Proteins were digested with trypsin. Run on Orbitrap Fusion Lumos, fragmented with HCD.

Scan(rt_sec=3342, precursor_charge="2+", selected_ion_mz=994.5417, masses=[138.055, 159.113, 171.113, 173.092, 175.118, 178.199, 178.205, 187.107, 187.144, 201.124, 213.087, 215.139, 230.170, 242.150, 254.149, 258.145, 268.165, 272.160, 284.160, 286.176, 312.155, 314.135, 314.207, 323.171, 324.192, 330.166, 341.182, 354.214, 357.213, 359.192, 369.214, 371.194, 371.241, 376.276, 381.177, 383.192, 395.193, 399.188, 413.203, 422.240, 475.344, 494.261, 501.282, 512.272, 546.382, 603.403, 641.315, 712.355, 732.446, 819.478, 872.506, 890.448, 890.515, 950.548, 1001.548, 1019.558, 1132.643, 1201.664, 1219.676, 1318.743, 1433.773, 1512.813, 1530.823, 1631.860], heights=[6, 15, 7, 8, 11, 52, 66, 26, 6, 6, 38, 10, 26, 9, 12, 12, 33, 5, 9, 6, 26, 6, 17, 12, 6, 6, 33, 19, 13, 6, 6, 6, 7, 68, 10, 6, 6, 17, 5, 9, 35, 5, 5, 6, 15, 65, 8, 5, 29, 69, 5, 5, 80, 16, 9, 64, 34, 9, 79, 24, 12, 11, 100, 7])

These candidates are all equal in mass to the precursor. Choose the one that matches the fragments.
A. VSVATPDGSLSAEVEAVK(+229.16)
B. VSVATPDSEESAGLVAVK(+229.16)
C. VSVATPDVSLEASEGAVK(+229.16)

The answer is C.

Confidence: high
Fragment matches:
y1 +K(+229.16) 376.276
y2 +V 475.344
y3 +A 546.382
y4 +G 603.403
y5 +E 732.446
y6 +S 819.478
y7 +A 890.515
y8 +E 1019.558
y9 +L 1132.643
y10 +S 1219.676
y11 +V 1318.743
y12 +D 1433.773
y13 +P 1530.823
y14 +T 1631.860
b2 +VS 187.107
b3 +V 286.176
b4 +A 357.213
y7-H2O 872.506
y8-H2O 1001.548
y10-H2O 1201.664
y13-H2O 1512.813
b3-H2O 268.165
a2 159.113
internal VA 171.113
internal AT 173.092
internal SL 201.124
internal PD 213.087
internal VAT-H2O 254.149
internal SVA 258.145
internal VAT 272.160
internal PDV 312.155
internal TPD 314.135
internal SLE 330.166
internal SVAT 359.192
internal VATP 369.214
internal PDVS 399.188
internal TPDV 413.203
internal PDVSL 512.272
internal PDVSLE 641.315
tag ion 230.170